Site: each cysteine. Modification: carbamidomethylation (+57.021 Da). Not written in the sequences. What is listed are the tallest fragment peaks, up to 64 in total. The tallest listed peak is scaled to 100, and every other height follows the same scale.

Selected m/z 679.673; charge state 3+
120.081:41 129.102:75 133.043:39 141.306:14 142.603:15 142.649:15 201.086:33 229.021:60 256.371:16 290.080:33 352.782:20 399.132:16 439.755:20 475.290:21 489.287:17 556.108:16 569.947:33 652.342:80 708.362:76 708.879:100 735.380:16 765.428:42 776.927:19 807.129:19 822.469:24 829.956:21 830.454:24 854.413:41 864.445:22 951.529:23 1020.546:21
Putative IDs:
* KDHIVDPRDNILIECEA: very likely, 90%
Mods: only the fixed ones
Theoretical neutral mass: 2035.9997 Da
Intensity explained: 41%
Cleavages seen: 5 of 16
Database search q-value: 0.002
Protein match: Neurofascin (NFASC, O94856)
Protein positions: 49-65
Species: Homo sapiens
Precursor neutral mass: 2035.997 Da
Assigned peaks: b12^2+ at 708.879; b11^2+ at 652.342; b6 at 708.362; b13^2+ at 765.428; Imm-C(cam) at 133.043; y2-18 at 201.086; b14^2+ M+1 at 830.454; b14^2+ at 829.956

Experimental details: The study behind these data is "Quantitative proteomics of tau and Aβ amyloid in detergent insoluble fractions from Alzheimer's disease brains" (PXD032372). The origin of the sample is Homo sapiens. Sample conditions: material: frontal cortex; clinical group: Alzheimer's disease. The digest was prepared with Lys-N. For these measurements the instrument was Orbitrap Eclipse and fragmentation was done by HCD.